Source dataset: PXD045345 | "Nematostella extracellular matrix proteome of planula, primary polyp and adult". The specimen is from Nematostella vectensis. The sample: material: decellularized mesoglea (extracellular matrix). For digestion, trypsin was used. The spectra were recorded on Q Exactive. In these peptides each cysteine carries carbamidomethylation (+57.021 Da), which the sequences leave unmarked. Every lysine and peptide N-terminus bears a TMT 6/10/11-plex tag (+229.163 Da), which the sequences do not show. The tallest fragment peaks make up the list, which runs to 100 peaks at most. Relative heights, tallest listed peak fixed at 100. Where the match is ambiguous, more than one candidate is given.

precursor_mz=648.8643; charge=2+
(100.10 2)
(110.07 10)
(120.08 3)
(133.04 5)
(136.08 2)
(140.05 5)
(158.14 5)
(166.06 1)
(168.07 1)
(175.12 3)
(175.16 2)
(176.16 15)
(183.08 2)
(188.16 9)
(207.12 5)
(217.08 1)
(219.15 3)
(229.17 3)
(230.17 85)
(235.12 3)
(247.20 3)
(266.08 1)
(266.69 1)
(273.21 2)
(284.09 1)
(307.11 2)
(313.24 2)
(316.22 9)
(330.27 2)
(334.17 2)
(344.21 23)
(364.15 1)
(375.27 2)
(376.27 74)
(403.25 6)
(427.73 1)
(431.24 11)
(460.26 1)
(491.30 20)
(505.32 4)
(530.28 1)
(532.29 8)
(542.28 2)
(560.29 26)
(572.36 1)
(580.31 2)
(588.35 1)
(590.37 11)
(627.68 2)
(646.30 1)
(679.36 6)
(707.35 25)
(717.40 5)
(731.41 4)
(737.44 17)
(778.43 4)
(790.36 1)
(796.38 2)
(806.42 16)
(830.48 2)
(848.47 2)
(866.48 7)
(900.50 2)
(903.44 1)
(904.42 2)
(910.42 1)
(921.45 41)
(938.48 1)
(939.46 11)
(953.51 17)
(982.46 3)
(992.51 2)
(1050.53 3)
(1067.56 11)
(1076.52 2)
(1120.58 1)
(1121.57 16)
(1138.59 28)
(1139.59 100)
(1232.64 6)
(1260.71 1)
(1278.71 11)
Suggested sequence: NSEFVDK - confident
Monoisotopic mass: 1295.7127 Da
Precursor mass error: +1.0 ppm
Matched intensity: 57%
Backbone bonds with an ion: 6 of 6
Protein: Thrombospondin (M4LY86)
Protein positions: 65-71
Organism: Nematostella vectensis
Order not fixed by the main ion series: none
Peak assignments:
120.08	immonium F
217.08	SE internal
230.17	intact tag
316.22	a1
344.21	b1
364.15	SEF internal
376.27	y1
403.25	a2
431.24	b2
491.30	y2
532.29	a3
542.28	b3-H2O
560.29	b3
572.36	y3-H2O
590.37	y3
679.36	a4
707.35	b4
737.44	y4
778.43	a5
806.42	b5
848.47	y5-H2O
866.48	y5
903.44	b6-H2O
904.42	b6-NH3
921.45	b6
953.51	y6